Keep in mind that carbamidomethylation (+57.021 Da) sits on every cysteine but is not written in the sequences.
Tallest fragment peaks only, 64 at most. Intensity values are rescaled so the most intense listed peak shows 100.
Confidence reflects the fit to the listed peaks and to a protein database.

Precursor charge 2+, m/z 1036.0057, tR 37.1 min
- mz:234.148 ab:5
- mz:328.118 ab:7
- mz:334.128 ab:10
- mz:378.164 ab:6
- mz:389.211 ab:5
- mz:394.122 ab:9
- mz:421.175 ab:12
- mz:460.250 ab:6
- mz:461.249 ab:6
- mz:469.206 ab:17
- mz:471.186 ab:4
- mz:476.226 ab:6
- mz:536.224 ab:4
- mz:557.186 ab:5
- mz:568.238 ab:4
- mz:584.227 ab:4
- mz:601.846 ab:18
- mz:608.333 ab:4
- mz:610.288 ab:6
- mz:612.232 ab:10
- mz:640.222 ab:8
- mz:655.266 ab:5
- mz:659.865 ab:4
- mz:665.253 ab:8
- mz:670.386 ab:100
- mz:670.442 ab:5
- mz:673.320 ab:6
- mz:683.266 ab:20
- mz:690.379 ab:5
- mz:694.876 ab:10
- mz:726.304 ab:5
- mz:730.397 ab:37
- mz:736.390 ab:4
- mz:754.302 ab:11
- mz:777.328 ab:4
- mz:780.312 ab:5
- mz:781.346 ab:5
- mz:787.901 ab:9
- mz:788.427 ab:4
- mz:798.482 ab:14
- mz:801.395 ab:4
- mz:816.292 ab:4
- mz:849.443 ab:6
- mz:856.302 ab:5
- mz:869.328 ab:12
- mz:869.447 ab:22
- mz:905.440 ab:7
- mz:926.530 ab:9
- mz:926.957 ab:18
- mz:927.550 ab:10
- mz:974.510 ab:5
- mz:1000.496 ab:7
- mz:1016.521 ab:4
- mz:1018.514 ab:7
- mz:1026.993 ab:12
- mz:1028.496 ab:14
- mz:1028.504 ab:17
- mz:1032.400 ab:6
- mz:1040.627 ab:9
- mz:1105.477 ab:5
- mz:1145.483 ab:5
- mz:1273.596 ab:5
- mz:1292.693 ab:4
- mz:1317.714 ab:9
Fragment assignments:
y3 +VDR 389.211
y4 +A 460.250
y6 +PI 670.386
y7 +K 798.482
y8 +Q 926.530
y10++ +YL 601.846
y11 +D 1317.714
y12++ +A 694.876
y13++ +A 730.397
y15++ +YD 869.447
y16++ +D 926.957
y17++ +F 1000.496
b5 612.232
b6 +A 683.266
b7 +A 754.302
b8 +D 869.328
b9 +Y 1032.400
b10 +L 1145.483
b6-H2O 665.253
a6 655.266
a7 726.304
parent-H2O++ 1026.993
int DYD 394.122
Suggested sequence: AFDYDAADYLQKPIAVDR
How sure: high, 99%
Mods: none
Molecular formula: C94H139N23O30
Theoretical neutral mass: 2070.0058 Da
Mass error: -4.3 ppm
Intensity explained: 57%
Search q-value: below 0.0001

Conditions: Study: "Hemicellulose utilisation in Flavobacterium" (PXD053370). Sample origin: Flavobacterium sp. F52. Cultures harvested at mid-late growth, lysed by boiling in LDS buffer, single SDS-PAGE gel band excised, reduced/alkylated, trypsin digested; nanoLC-ESI-MS/MS on Orbitrap Fusion, 60 min gradient, 25 cm column; MaxQuant LFQ. Experimental condition: strain: DSM2064 (UW101); material: whole cells; medium: minimal A medium with xyloglucan. Enzyme used for proteolysis: trypsin. Spectra from Orbitrap Fusion.